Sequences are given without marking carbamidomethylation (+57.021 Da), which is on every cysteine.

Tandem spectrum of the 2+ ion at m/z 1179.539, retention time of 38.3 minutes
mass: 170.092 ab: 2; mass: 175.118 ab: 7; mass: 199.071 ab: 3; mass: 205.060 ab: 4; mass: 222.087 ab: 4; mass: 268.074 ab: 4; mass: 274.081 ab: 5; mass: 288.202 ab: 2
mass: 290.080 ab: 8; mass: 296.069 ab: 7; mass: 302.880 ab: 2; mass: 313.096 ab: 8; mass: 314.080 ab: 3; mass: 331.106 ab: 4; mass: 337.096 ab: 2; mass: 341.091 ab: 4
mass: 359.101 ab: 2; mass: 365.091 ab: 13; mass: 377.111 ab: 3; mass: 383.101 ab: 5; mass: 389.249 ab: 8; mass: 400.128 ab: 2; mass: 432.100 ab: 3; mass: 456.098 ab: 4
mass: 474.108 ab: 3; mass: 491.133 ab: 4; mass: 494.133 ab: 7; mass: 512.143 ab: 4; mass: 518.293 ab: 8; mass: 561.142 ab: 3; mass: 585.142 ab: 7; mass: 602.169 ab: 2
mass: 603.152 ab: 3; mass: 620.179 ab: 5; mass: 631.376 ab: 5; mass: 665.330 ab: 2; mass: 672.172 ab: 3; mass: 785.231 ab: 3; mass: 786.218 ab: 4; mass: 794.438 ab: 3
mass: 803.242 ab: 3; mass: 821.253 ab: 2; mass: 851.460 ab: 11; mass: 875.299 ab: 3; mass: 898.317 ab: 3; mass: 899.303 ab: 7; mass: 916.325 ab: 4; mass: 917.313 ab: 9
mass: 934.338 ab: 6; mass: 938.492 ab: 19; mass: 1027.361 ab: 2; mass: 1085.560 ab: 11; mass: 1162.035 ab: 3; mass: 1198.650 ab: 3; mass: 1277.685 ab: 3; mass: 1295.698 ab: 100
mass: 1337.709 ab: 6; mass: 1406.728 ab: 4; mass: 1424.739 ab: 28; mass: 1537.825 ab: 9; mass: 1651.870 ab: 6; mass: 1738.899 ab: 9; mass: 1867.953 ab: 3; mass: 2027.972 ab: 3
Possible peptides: {"(ac)-QCCESNLEPLFSGYIETLR": 0.70}
Interpreted peaks:
- y1, 175.12
- y2, 288.20
- internal CE, 290.08
- b2-18, 313.10
- b2-17, 314.08
- b2, 331.11
- internal CES-18, 359.10
- internal CES, 377.11
- y3, 389.25
- b3-17, 474.11
- b3, 491.13
- y4, 518.29
- b4-18, 602.17
- b4-17, 603.15
- b4, 620.18
- y5, 631.38
- internal PLFSGY, 665.33
- y6, 794.44
- b6-18, 803.24
- b6, 821.25
- y7, 851.46
- b7-18, 916.33
- b7-17, 917.31
- b7, 934.34
- y8, 938.49
- y9, 1085.56
- y10, 1198.65
- y11-18, 1277.69
- y11, 1295.70
- y12-18, 1406.73
- y12, 1424.74
- y13, 1537.83
- y14, 1651.87
- y15, 1738.90
- y16, 1867.95
- y17, 2027.97

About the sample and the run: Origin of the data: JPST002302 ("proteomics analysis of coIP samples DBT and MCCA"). The biological source of the sample is Mus musculus. Sample details: treatment: anti-MCCA antibody pull-down. Protein digestion was performed with trypsin. Mass spectrometer: Q Exactive. Fragmentation method: HCD.